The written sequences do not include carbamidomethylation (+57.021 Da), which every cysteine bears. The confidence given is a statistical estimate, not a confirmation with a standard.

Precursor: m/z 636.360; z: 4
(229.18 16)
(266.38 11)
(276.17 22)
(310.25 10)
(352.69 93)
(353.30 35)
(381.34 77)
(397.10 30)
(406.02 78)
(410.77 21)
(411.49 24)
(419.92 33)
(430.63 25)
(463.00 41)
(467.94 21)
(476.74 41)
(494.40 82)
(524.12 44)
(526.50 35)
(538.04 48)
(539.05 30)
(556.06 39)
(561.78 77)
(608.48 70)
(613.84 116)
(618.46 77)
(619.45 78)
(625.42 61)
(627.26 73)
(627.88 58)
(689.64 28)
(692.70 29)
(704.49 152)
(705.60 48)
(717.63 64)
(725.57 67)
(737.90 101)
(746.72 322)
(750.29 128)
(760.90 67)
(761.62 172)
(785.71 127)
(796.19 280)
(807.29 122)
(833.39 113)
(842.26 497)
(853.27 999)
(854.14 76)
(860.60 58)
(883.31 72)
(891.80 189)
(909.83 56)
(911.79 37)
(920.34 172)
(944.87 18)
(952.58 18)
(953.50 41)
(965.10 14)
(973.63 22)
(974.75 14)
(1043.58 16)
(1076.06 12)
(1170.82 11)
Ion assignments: 276.17 b2; 381.34 y7^2; 419.92 b7^2; 494.40 y4; 526.50 b9^2; 613.84 b17^3; 689.64 y13^2; 704.49 y6; 705.60 y6 iso1; 725.57 b6; 737.90 y14-18^2 or y14-17^2; 746.72 y14^2; 761.62 y7; 785.71 b14^2; 796.19 y15^2; 833.39 b15-18^2 or b15-17^2; 842.26 b15^2; 853.27 y16^2; 860.60 y8; 891.80 b16^2; 909.83 y17^2; 920.34 b17^2; 952.58 b8; 973.63 y9; 974.75 y9 iso1
Sequence: FKYAQSLNVNAHPVIVGPITFVK (almost certain, 99%)
PTMs: none | Elemental formula: C121H188N30O30 | Matched intensity: 68% | Cleavages seen: 11 of 22 | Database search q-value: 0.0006 | Protein's organism: Staphylococcus aureus | Precursor neutral mass: 2541.411 Da | Order taken from the database: F1-K2, Y3-S6, A11-V14, P18-I19, T20-K23

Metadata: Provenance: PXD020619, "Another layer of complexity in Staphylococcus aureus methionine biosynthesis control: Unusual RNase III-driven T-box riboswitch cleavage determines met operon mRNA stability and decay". Species: Staphylococcus aureus subsp. aureus str. Newman. Sample conditions: strain: Newman; material: cells; medium: chemically defined medium without methionine; treatment: methionine addition after methionine deprivation; dose: 10 mM methionine. The digestion used trypsin. Fragments were measured at unit resolution, so match them within 0.5 m/z.